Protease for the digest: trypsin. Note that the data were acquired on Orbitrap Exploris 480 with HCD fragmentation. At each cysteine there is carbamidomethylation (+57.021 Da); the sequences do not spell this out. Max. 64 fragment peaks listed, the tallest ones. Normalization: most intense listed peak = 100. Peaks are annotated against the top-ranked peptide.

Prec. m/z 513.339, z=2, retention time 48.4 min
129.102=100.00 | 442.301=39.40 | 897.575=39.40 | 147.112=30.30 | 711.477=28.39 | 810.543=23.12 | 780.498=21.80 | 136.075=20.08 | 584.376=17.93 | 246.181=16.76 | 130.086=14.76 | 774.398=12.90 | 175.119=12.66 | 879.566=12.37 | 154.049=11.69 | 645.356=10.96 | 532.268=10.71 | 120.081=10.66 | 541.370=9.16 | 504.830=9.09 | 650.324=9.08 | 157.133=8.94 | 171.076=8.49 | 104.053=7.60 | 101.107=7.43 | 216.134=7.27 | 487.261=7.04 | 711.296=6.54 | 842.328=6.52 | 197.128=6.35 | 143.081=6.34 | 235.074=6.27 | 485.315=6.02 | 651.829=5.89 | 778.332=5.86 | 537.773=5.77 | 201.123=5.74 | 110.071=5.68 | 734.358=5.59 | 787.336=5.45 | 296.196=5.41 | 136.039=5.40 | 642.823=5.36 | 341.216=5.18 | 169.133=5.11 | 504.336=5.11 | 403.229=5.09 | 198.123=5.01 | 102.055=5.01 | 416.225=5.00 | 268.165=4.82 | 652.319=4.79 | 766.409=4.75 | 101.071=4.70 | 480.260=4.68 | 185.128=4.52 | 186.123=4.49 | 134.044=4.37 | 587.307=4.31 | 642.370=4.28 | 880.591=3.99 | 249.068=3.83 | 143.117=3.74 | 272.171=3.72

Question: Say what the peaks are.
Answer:
ion	m/z
y1+ +K	147.112
y2+ +V	246.181
y4+ +PV	442.301
y5+ +V	541.370
y7+ +GI	711.477
y8+ +V	810.543
y9+ +S	897.575
b2+ +KS	216.134
b6+	584.376
b7++ +P	341.216
b8+ +V	780.498
b9+ +V	879.566
y1-H2O+	129.102
y1-NH3+	130.086
b2-H2O+	198.123
a1+	101.107
prec-H2O++	504.336
prec-NH3++	504.830
internal-VP-CO	169.133
internal-VP	197.128
internal-VPV	296.196

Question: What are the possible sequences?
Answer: KSVGIVPVVK
Match confidence: firm
Apparently also in the isolation window: SM[Oxidation]EVDGKEIEIDR/3 at m/z 512.91, with y1+ 175.119, b2+ 235.074, y3+ 403.229, y4+ 532.268, y5+ 645.356, y6+ 774.398